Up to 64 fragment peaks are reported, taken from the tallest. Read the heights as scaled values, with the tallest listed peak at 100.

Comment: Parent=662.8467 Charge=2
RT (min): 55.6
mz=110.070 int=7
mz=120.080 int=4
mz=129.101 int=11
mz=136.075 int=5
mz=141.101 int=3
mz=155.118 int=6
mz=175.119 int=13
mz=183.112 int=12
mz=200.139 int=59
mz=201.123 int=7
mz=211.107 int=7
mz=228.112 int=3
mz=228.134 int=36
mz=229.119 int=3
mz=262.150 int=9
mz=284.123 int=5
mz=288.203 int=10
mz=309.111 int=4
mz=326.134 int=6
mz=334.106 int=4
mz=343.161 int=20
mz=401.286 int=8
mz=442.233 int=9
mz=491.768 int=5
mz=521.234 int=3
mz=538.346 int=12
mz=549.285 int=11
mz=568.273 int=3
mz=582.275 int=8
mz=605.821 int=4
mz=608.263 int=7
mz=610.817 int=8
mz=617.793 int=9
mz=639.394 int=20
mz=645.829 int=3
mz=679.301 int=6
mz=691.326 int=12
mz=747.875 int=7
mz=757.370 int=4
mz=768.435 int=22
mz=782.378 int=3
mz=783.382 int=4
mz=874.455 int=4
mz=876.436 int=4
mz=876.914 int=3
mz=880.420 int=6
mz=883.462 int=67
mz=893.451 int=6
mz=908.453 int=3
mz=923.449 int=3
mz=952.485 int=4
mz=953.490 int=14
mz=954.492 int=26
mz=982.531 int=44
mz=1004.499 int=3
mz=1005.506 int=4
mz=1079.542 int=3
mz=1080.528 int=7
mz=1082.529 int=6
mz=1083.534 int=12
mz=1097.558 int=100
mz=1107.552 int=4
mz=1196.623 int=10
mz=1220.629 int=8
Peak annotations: 1097.558: y9+, 883.462: y7+, 200.139: a2+, 982.531: y8+, 228.134: b2+, 768.435: y6+, 639.394: y5+, 343.161: b3+, 175.119: y1+, 538.346: y4+, 549.285: y9++, 288.203: y2+, 442.233: b4+, 401.286: y3+, 110.070: Imm-H, 211.107: b2-NH3+, 1080.528: y9-NH3+, 201.123: int LD-CO, 326.134: b3-NH3+, 491.768: y8++, 605.821: y10++, 1079.542: y9-H2O+, 229.119: int LD
Candidates, best first:
1. NLDVDETHLLR	0.99
Modifications: none
Formula: C56H93N17O20
Calculated monoisotopic mass: 1323.6783 Da
Explained intensity: 65%
Bonds covered: 10 of 10
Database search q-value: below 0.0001
Species: Toxoplasma gondii
Residues whose order the peaks leave open: none

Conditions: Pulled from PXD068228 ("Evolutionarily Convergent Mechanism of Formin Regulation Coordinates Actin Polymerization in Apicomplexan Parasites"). Sample: Toxoplasma gondii ME49. Sample conditions: strain: ME49; extract: in-gel tryptic digest. Protease used: trypsin. Mass spectrometer used: Orbitrap Eclipse.